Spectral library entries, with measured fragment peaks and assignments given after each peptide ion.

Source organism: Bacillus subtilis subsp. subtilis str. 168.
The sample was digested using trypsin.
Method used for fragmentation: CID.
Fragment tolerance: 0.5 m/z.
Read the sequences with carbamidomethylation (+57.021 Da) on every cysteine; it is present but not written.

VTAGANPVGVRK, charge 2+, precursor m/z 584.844
183.10 5 b2-H2O
254.16 7 b3-H2O
303.25 9 y2
360.30 28
372.25 8 a5
373.27 5
382.32 6 b5-H2O
385.59 6
400.32 9 b5
421.23 16
449.42 21 y9^2+
453.46 5
459.38 21 y4
460.37 5 y4 iso1
469.57 5
476.23 6
479.45 16
482.29 7
484.95 100 y10^2+
496.35 9 b6-H2O
497.28 12 b6-NH3
498.36 6
511.56 7
514.36 16 b6
521.21 5
526.70 12
527.50 5
528.45 5
531.67 75
532.35 19
535.52 52 y11^2+
539.46 10
540.45 11 y5-H2O
541.44 5
545.43 5
550.04 5
552.47 13
554.16 5
555.25 5
557.35 15
558.56 8
562.79 13
566.46 18
567.33 29
568.32 14
575.17 26
576.11 54 parent-H2O^2+
576.92 5
655.49 88 y6
656.50 26 y6 iso1
711.43 5
752.54 6 y7-NH3
769.54 46 y7
770.61 17 y7 iso1
795.47 11
796.59 6
810.52 38
840.56 17 y8
897.59 23 y9
898.62 8 y9 iso1
968.61 23 y10
969.63 14 y10 iso1
1022.72 6 b11
1040.76 5
Chance of being right: 99%

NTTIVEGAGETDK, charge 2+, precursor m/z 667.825
216.14 8 b2
255.07 2
281.10 6
299.15 16 b3-H2O
317.22 3 b3
363.19 6 y3
394.17 4
412.22 29 b4-H2O
413.36 4
430.30 10 b4
431.31 2 b4 iso1
474.33 2 y4-H2O
492.31 9 y4
493.28 4
501.29 2
511.37 10 b5-H2O
512.38 4
529.27 13 b5
549.28 29 y5
550.32 4 y5 iso1
551.42 12 y11-H2O^2+
560.55 7
606.61 3
611.12 2
615.33 5
620.34 9 y6
621.69 2
622.41 4
623.50 4
636.99 9
639.59 3
640.44 21 b6-H2O
641.41 17
642.35 3
650.01 75
651.16 5
658.75 51 parent-H2O^2+
659.40 14
677.37 42 y7
678.43 8 y7 iso1
697.49 2 b7-H2O
698.41 4 b7-NH3
715.48 2 b7
768.50 7 b8-H2O
769.50 9 b8-NH3
786.49 13 b8
788.49 3 y8-H2O
806.41 54 y8
807.42 10 y8 iso1
825.64 2
826.55 2 b9-NH3
843.43 6 b9
905.51 100 y9
906.48 20 y9 iso1
971.92 3
972.67 4 b10
973.69 2 b10 iso1
1018.59 34 y10
1019.67 10 y10 iso1
1073.61 4 b11
1101.64 4 y11-H2O
1119.64 28 y11
1120.68 9 y11 iso1
1188.57 2 b12
Chance of being right: 99%

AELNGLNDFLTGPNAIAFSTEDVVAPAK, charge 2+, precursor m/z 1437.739
699.72 7 y7
712.52 9 b7
868.56 6
911.38 6
929.73 6 y9
957.53 8 b9-NH3
974.60 9 b9
1007.78 6
1016.68 34 y10
1053.73 6
1057.80 8
1087.73 12 b10
1139.25 9 y22^2+
1153.72 6
1158.49 9
1163.73 20 y11
1171.12 6
1171.77 8 b11-NH3
1188.71 6 b11
1216.86 6 y12-H2O
1224.59 6
1227.56 10
1234.78 100 y12
1235.78 24 y12 iso1
1245.61 6 b12
1271.36 6
1279.98 29
1280.80 19
1302.91 6
1303.88 8
1308.58 7
1338.55 15
1347.75 24 y13
1356.21 6
1398.65 6
1411.54 9
1412.30 6
1420.20 18
1474.96 6
1528.02 7 b15
1541.24 8
1571.15 7
1605.77 9
1606.96 6
1624.02 13 b16-NH3
1630.00 48 y16
1631.04 20 y16 iso1
1641.03 9 b16
1641.98 9 b16 iso1
1686.90 93 y17
1687.98 53 y17 iso1
1712.16 9 b17
1783.72 8
1788.13 68 y18
1789.04 35 y18 iso1
1789.75 8
1841.23 6
1856.27 8
1859.15 11 b18
1865.68 12
1870.71 6
1901.22 29 y19
1902.16 26 y19 iso1
1957.89 7
Chance of being right: 99%

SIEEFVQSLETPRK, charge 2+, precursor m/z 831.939
400.24 39 y3
441.22 19 b4-H2O
459.28 19 b4
468.23 44
501.33 64 y4
531.30 17
532.28 17
540.35 12
587.35 21
588.26 33 b5-H2O
602.75 15
606.29 14 b5
615.32 22
630.40 50 y5
650.41 13
658.30 17
667.46 32 y11^2+
668.39 22
687.35 19 b6-H2O
699.52 12
700.49 17
702.39 43
703.39 23
704.54 11
705.46 17 b6
718.34 20
723.07 28
724.53 18
732.01 59 y12^2+
743.46 41 y6
744.63 12 y6 iso1
753.49 17
760.11 15
774.56 11
786.39 19
787.74 12
788.51 17 y13^2+
795.47 17
796.46 30
797.34 15
803.42 28
804.51 20
810.29 25
812.53 23 y7-H2O
813.45 100 y7-NH3
814.44 51 y7-NH3 iso1
815.50 18
816.51 12
820.50 15
822.25 17
823.07 22 parent-H2O^2+
940.67 24
941.62 18
958.61 87 y8
959.64 30 y8 iso1
1003.83 12
1057.65 77 y9
1058.66 20 y9 iso1
1106.70 14
1116.95 15
1117.81 12
1204.76 32 y10
1205.73 14 y10 iso1
1333.84 14 y11
Chance of being right: 99%

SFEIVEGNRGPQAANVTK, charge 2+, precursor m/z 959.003
364.19 69 b3
477.28 38 b4
532.42 24 y5
576.40 25 b5
603.30 31 y6
606.90 30 y12^2+
684.96 26
720.85 41
768.79 22 y15-H2O^2+
777.60 68 y15^2+
810.54 26 y8-H2O
812.78 26
826.61 43
828.55 48 y8
835.73 49 b16^2+
843.39 53
844.55 24
849.59 24
866.39 23
885.55 64 y9
886.57 32 y9 iso1
887.54 25
900.90 25
913.73 27
914.68 53
922.92 23
923.56 51
924.28 39
926.54 33
929.72 43
930.63 93
931.61 30
937.74 23
940.47 70
941.37 97
942.00 33
943.88 23
949.90 46 parent-H2O^2+
950.55 28
1032.60 67 b9
1089.60 44 b10
1094.61 58
1112.58 38
1155.58 27 y11
1194.78 25 y12-H2O
1195.89 38
1209.67 37
1212.73 100 y12
1213.78 44 y12 iso1
1237.53 32
1302.26 37
1314.76 68 b12
1323.92 22
1325.08 27
1341.70 61 y13
1342.83 25 y13 iso1
1385.74 62 b13
1386.71 24 b13 iso1
1440.79 50 y14
1456.89 73 b14
1570.85 51 b15
1669.98 92 b16
1771.07 27 b17
1879.20 70
Chance of being right: 90%